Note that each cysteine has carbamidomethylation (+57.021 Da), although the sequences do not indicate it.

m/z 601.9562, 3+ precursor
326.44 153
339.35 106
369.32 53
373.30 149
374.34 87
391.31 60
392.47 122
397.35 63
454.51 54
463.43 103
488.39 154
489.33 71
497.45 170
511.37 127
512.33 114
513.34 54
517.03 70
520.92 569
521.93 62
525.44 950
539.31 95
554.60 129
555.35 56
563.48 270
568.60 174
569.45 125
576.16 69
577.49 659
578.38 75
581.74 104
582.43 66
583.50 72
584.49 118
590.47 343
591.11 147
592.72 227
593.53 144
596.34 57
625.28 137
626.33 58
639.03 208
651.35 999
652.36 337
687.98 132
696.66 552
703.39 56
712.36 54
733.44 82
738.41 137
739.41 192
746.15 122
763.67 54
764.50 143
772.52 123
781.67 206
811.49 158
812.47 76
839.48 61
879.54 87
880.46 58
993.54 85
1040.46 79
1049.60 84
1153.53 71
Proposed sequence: FLQHDAVNDLPYEDK (high)
PTMs: none | Molecular formula: C81H118N20O27 | Calculated mass: 1802.8475 Da | Precursor mass error: -0.4 ppm | Share of listed intensity explained: 41% | Bond coverage: 7 of 14 | Measured neutral mass: 1802.847 Da
Fragment matches: y5++ (326.44); y3-H2O+ (373.30); y3+ (391.31); b7-H2O++ (397.35); b8++ (463.43); y8++ (497.45); b9++ (520.92); b10-H2O++ (568.60); b10++ (577.49); y10++ (582.43); p-H2O+++ (596.34); y5+ (651.35); y5+ iso1 (652.36); b6+ (712.36); y6+ (764.50); b7+ (811.49); b7+ iso1 (812.47); y7+ (879.54); y7+ iso1 (880.46); y8+ (993.54); b9+ (1040.46); b10+ (1153.53)

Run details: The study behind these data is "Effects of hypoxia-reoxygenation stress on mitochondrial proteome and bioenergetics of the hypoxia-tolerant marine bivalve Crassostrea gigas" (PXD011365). The sample material stems from Magallana gigas. Digested with trypsin. Expect fragment mass errors of up to 0.5 m/z.